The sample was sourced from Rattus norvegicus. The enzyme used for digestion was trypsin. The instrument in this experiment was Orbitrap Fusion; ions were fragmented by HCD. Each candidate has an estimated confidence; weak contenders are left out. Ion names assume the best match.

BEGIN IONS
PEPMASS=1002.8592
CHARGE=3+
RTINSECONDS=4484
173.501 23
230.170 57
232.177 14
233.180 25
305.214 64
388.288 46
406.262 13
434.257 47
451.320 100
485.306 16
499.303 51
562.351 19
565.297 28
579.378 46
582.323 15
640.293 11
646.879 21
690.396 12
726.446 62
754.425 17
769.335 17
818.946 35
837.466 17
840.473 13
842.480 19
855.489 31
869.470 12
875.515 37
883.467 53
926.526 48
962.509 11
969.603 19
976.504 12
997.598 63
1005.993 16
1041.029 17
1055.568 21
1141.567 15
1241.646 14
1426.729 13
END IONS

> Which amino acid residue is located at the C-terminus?
It is lysine (K).

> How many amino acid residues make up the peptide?
It contains 17 residues.

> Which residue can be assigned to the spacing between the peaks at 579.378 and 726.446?
A difference of 147.068 is observed; it matches phenylalanine (F), residue mass 147.068.

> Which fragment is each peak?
{"451.32": "y1", "579.38": "y2", "726.45": "y3", "855.49": "y4", "926.53": "y5", "1055.57": "y6", "1241.65": "y7", "434.26": "b1", "565.30": "b2", "997.60": "b3", "499.30": "b3(2+)", "646.88": "b6(2+)", "690.40": "b7(2+)", "754.43": "b8(2+)", "818.95": "b9(2+)", "883.47": "b10(2+)", "976.50": "b11(2+)", "1041.03": "b12(2+)", "562.35": "y2-17", "406.26": "a1", "969.60": "a3", "640.29": "internal-PPTSQE", "305.21": "whole tag"}

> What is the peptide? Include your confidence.
(+304.21)-EMK(+304.21)PPTSQEEWEAEFQK(+304.21), probability 0.99